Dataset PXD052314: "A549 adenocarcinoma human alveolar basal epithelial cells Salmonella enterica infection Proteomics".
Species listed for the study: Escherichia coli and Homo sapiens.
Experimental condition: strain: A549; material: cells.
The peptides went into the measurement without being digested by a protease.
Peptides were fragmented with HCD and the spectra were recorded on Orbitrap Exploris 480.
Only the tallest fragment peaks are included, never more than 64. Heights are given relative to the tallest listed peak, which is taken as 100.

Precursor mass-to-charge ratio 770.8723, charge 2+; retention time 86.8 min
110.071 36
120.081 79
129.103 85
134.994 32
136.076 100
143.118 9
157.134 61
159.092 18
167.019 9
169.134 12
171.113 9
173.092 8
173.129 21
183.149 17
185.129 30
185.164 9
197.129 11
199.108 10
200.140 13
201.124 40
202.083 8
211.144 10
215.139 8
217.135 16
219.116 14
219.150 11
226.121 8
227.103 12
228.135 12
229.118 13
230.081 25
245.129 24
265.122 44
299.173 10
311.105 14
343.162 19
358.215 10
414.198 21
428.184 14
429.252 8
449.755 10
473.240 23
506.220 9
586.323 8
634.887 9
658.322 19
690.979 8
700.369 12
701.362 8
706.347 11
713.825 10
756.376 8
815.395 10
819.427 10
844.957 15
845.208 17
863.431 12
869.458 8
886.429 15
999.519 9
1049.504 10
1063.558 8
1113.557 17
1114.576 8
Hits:
1. AINDPFIDLNYM[Oxidation]V 0.99
Calculated mass: 1539.7279 Da
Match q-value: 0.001
From protein: Glyceraldehyde-3-phosphate dehydrogenase (GAPDH, P04406)
Protein positions: 32-44
Protein's organism: Homo sapiens
Measured neutral mass: 1539.730 Da
Stretches of unproven order: A1-I2, P5-F6, I7-D8, M12-V13
Assigned peaks: 120.081 [imm F] | 136.076 [imm Y] | 157.134 [a2] | 185.129 [b2] | 201.124 [y2-CH4SO] | 265.122 [y2] | 299.173 [b3] | 343.162 [int. IND] | 358.215 [int. PFI] | 414.198 [b4] | 428.184 [y3] | 473.240 [int. DPFI] | 586.323 [int. PFIDL] | 658.322 [b6] | 700.369 [int. PFIDLN] | 819.427 [y7-CH4SO] | 886.429 [b8] | 999.519 [b9] | 1113.557 [b10]